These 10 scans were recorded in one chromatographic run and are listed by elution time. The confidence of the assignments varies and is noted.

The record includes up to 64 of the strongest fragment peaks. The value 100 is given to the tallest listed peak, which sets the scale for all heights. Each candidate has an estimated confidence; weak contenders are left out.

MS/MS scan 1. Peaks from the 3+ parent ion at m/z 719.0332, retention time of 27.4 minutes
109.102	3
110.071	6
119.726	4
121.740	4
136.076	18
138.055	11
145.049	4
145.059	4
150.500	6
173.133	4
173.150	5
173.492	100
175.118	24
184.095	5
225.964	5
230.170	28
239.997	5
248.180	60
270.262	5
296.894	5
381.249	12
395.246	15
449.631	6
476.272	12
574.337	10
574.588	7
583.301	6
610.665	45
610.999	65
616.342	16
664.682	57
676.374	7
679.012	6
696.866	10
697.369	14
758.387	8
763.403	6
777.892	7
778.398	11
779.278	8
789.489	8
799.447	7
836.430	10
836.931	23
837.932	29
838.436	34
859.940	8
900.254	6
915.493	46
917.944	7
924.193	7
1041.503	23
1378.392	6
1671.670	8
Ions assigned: none
Proposed peptides: no peptide assigned

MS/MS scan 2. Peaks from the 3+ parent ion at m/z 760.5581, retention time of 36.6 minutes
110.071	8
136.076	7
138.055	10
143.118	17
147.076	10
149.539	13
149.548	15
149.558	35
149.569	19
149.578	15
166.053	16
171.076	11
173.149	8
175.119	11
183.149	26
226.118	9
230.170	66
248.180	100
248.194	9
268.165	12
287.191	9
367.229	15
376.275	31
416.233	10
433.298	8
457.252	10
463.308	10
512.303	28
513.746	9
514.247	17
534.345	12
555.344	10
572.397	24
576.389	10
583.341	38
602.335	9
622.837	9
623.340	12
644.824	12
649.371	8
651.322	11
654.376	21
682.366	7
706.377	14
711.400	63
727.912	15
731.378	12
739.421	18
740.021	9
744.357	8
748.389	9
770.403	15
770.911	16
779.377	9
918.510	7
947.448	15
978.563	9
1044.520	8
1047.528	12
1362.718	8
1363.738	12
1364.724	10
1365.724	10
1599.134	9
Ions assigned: none
Proposed peptides: unidentified

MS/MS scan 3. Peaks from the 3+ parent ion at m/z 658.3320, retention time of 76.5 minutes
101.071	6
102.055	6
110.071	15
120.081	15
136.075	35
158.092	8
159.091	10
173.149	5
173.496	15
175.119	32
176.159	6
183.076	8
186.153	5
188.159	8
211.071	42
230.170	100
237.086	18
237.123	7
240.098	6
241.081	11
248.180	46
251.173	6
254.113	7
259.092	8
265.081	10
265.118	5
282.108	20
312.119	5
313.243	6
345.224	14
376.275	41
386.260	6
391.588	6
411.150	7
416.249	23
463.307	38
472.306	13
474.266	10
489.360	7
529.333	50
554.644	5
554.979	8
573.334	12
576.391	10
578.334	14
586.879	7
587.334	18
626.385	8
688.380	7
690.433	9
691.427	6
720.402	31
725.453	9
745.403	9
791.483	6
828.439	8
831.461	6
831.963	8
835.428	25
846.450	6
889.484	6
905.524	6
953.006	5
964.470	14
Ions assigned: none
Proposed peptides: no peptide assigned

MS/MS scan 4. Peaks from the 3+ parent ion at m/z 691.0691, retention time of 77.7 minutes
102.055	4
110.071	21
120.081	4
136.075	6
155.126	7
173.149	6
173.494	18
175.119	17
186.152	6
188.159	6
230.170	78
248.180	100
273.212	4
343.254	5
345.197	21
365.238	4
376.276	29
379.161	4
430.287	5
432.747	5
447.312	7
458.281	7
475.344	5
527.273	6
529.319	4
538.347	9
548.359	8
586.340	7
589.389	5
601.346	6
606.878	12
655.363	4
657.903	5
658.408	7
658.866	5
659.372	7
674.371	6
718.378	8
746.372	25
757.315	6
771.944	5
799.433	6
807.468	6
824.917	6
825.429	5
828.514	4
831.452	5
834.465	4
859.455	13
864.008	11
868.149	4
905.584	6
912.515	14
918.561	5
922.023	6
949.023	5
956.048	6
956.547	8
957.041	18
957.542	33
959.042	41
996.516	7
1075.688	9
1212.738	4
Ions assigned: 230.170 = tag ion; 376.276 = y1; 110.071 = H immonium; 859.455 = b5; 606.878 = y6(2+); 538.347 = y5(2+); 1075.688 = y5; 996.516 = b6; 475.344 = y2; 1212.738 = y6; 102.055 = E immonium
Proposed peptides:
1) [TMT6plex]-C[Carbamidomethyl]IVEQHNK[TMT6plex]EVK[TMT6plex]	0.40
2) other	0.60

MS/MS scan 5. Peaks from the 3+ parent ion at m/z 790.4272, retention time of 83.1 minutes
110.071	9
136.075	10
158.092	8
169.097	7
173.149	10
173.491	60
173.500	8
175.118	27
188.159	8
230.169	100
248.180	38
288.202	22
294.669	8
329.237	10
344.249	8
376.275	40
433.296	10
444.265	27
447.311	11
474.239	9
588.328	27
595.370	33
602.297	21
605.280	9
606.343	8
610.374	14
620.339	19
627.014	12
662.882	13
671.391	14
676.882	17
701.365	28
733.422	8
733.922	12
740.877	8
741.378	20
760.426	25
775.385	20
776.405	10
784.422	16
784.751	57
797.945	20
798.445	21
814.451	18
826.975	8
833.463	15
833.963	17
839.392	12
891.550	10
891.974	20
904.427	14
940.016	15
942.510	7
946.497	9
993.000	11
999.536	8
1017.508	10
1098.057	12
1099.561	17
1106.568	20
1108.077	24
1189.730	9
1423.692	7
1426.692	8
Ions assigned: none
Proposed peptides: no confident match

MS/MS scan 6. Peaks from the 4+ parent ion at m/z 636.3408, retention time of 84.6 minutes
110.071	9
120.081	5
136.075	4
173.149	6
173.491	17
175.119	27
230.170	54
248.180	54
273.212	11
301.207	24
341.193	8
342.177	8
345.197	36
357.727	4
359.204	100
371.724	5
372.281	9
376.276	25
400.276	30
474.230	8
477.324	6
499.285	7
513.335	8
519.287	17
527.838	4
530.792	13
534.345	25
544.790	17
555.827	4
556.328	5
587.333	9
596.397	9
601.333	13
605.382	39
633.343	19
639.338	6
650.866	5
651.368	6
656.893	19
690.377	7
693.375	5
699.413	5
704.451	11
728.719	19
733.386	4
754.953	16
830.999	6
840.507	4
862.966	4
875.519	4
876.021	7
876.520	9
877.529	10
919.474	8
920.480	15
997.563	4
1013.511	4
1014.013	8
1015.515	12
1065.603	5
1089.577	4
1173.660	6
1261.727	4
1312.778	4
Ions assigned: none
Proposed peptides: none found

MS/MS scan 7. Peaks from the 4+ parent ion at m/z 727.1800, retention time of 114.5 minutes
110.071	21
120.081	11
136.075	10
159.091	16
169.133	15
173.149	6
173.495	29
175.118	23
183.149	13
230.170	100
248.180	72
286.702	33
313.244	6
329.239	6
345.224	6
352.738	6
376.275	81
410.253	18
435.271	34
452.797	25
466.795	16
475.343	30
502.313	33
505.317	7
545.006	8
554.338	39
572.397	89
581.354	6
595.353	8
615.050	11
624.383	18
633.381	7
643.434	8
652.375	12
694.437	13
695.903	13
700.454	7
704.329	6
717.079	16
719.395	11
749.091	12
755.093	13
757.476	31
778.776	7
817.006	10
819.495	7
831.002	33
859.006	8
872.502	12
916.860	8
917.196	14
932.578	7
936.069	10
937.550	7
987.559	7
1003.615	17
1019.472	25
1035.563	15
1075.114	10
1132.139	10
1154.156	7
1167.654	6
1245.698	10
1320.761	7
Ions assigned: none
Proposed peptides: no peptide assigned

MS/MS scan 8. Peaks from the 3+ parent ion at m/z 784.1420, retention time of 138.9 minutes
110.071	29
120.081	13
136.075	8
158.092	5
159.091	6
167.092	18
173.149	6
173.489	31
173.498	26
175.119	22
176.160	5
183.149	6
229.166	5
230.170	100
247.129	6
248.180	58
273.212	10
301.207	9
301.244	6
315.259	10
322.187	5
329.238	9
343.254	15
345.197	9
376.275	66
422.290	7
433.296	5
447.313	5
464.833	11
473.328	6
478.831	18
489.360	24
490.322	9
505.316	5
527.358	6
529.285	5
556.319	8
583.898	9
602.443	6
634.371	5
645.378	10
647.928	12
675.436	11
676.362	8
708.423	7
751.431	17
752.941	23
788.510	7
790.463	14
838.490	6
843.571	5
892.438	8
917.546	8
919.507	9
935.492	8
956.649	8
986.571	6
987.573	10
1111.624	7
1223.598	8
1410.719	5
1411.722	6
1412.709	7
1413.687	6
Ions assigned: none
Proposed peptides: none found

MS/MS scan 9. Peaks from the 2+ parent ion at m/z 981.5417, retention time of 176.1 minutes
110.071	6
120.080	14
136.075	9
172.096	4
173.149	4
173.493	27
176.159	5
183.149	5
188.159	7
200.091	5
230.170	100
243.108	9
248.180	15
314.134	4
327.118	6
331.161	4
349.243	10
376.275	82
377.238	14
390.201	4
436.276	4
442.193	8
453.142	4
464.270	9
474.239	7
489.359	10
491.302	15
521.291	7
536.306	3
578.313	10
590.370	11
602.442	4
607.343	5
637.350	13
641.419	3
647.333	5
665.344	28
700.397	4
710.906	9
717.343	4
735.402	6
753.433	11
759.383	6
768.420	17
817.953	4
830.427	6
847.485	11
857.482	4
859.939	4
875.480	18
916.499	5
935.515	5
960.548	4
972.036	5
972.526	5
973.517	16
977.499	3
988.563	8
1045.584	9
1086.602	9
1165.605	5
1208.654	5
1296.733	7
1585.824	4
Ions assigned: none
Proposed peptides: unidentified
Part of the spectrum fits: [TMT6plex]-FSGGSPILGYYVDK[TMT6plex] [z=2] - 376.275 = y1; 464.270 = b2; 491.302 = y2; 521.291 = b3; 578.313 = b4; 590.370 = y3; 665.344 = b5; 753.433 = y4; 875.480 = b7; 916.499 = y5; 973.517 = y6; 988.563 = b8; 1045.584 = b9; 1086.602 = y7; 1208.654 = b10; 1296.733 = y9

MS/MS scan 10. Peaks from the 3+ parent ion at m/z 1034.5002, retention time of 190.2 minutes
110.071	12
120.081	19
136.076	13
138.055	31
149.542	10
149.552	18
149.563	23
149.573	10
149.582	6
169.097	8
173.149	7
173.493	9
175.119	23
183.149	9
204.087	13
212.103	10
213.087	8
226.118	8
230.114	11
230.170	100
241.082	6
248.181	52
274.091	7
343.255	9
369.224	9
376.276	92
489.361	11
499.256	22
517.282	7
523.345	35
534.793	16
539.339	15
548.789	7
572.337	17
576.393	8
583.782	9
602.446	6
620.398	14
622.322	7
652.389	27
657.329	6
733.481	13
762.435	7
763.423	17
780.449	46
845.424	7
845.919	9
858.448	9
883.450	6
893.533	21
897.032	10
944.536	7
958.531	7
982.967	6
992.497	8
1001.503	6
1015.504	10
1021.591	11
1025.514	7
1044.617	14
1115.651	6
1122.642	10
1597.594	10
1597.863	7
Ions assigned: none
Proposed peptides: no confident match

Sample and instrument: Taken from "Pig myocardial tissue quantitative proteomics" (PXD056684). Taxonomy: Sus scrofa domesticus. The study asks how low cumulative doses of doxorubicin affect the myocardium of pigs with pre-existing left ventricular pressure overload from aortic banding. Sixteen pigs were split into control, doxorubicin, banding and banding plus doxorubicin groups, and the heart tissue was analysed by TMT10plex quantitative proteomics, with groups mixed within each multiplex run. Recorded for this sample: strain: Large White; material: myocardial tissue. The proteins were cleaved with trypsin. Instrument: Orbitrap Fusion; fragmentation: HCD.